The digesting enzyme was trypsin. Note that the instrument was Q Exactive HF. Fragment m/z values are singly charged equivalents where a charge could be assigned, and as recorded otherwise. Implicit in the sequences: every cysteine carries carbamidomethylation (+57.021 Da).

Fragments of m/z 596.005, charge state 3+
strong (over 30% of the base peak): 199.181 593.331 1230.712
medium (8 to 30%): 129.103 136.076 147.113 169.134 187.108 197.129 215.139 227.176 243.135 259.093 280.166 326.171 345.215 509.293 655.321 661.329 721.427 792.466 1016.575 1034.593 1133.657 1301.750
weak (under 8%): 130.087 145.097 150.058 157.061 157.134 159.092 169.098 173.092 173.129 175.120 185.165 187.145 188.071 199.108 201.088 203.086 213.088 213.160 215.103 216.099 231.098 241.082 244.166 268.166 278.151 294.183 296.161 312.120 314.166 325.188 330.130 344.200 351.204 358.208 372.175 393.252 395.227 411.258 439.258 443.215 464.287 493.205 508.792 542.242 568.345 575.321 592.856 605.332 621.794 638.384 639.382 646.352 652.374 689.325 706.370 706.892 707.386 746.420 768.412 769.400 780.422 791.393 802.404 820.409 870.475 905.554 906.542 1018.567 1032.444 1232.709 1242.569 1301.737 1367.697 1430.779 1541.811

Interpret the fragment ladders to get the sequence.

The neutral mass is 1784.993 Da for the 3+ precursor at m/z 596.005.

y series read C-terminus first; origin at water plus a proton (19.018):
y1 147.113: +128.095 = K
y2 294.183: +147.070 = F
y3 395.227: +101.044 = T
y5 593.331: +198.104 = a gap that may be P + T (this step gives no order)
y6 721.427: +128.096 = K
y7 792.466: +71.039 = A
y8 905.554: +113.088 = L/I
y9 1034.593: +129.039 = possibly E
y10 1133.657: +99.064 = V
y11 1230.712: +97.055 = P
y12 1301.750: +71.038 = A
y13 1430.779: +129.029 = E
Final y -> MH+: 355.22 = unidentified residues

What the steps support is [gap 355.22]EAPV[gap 129.039]LAK[gap 198.104]TFK; they leave the rest open. Leu and Ile weigh the same, so both are written L.

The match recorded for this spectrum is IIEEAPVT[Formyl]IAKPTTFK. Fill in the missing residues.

IIE accounts for the 355.22 gap (calc. 355.211).
T[Formyl] accounts for the 129.039 gap (calc. 129.043).
PT accounts for the 198.104 gap (calc. 198.100).
Its calculated mass is 1784.992 Da, and the precursor gives 1784.993.

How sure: very likely, 90%
Peaks accounted for:
- y11, 1230.712
- a2, 199.181
- y5, 593.331
- y9-H2O, 1016.575
- y7, 792.466
- int. PV-CO, 169.134
- y12, 1301.750
- b2, 227.176
- int. EE, 259.093
- y10, 1133.657
- y9, 1034.593
- int. PV, 197.129
- y6, 721.427
- int. PVT[Formyl], 326.171
- int. IE-CO, 215.139
- y1-H2O, 129.103
- y1, 147.113
- int. IE, 243.135
- y9-NH3(2+), 509.293
- y14-H2O, 1541.811
- int. EE-CO, 231.098
- int. EE-H2O, 241.082
- y8, 905.554
- y9-H2O(2+), 508.792
- y2, 294.183
- int. AP, 169.098
- int. EEA, 330.130
- int. IEE, 372.175
- y5-H2O, 575.321
- int. EEA-H2O, 312.120
- y1-NH3, 130.087
- y14(2+), 780.422
- int. PVT[Formyl]I, 439.258
- y3, 395.227
- y13, 1430.779
- int. EA-CO, 173.092
- y13-NH3(2+), 707.386
- int. APV, 268.166
- y13-H2O(2+), 706.892
- int. PVT[Formyl]IAK, 638.384
- int. IEEA, 443.215
- int. PT, 199.108
- int. EA, 201.088